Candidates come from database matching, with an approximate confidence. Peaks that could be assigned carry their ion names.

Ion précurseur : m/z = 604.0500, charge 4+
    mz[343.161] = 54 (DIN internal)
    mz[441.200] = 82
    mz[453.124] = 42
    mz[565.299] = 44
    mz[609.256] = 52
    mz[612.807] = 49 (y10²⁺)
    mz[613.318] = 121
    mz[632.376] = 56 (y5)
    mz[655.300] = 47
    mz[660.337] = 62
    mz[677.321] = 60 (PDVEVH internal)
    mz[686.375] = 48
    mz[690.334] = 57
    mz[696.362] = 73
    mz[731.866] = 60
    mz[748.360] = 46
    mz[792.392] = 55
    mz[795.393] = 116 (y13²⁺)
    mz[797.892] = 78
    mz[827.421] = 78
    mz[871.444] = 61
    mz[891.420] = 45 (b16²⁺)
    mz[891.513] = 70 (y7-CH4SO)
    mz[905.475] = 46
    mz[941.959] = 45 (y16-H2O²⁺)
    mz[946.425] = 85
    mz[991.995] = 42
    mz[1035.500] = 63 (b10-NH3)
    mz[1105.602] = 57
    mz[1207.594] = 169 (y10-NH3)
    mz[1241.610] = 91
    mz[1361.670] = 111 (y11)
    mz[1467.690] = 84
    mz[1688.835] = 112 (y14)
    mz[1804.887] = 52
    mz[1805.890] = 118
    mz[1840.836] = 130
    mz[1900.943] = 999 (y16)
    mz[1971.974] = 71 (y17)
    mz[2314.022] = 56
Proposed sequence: VDINAPDVEVHGPDWHLKM[+15.9949]PK [90%]
Modifications: oxidation on M19; Calculated monoisotopic mass: 2412.1896 Da; Mass error: -7.7 ppm; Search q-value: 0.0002; Protein's organism: Homo sapiens; Order taken from the database: V1-N4, P6-D7, E9-V10, G12-H16, L17-K21

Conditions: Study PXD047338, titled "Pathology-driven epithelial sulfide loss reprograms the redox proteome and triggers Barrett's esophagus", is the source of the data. In terms of species, the sample is from Homo sapiens. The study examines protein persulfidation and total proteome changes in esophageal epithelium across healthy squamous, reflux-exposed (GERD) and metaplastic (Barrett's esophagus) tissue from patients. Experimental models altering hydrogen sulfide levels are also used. Conditions of this sample: material: esophageal biopsy. Cleaved with trypsin. The spectra were recorded on timsTOF Pro 2.